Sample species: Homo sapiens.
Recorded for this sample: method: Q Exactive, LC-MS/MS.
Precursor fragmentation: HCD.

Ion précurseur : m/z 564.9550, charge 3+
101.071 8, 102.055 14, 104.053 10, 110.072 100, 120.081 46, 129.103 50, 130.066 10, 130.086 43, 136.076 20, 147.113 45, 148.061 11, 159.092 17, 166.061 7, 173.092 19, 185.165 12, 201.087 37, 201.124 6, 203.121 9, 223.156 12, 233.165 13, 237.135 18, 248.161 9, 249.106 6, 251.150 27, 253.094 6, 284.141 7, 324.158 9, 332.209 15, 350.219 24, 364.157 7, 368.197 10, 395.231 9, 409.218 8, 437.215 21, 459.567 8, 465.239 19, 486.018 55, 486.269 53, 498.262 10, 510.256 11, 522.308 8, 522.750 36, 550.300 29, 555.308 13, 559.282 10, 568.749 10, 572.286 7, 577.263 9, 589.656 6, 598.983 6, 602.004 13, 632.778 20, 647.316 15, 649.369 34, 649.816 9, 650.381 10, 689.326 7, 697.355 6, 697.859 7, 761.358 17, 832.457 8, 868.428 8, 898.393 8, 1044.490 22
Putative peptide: AEVHLVPWNHDFTK
ID confidence: near certain, 99%
Modified residues: none
Theoretical neutral mass: 1691.8420 Da
Mass error: +0.7 ppm
Matched intensity: 67%
From protein: Carbamoyl-phosphate synthase [ammonia], mitochondrial (CPS1, P31327)
Residues: 240-253
Neutral mass: 1691.843 Da
Peak identities:
- imm. H, 110.072
- y1-H2O, 129.103
- imm. F, 120.081
- y1, 147.113
- y1-NH3, 130.086
- b2, 201.087
- y8^2, 522.750
- b6, 649.369
- b5, 550.300
- int(HL), 251.150
- int(VHL), 350.219
- y8, 1044.490
- b4, 437.215
- y11^3, 465.239
- a2, 173.092
- int(VH), 237.135
- imm. W, 159.092
- y6, 761.358
- y5, 647.316
- imm. E, 102.055
- int(HL-CO), 223.156
- y4, 510.256
- prec-NH3^3, 559.282
- y12^3, 498.262
- y3, 395.231
- y2, 248.161
- y5^2, 324.158
- b11^2, 649.816
- a4, 409.218
- a5, 522.308
- y11^2 13C, 697.859
- y9^2, 572.286
- int(PW), 284.141
- int(HD), 253.094
- y11^2, 697.355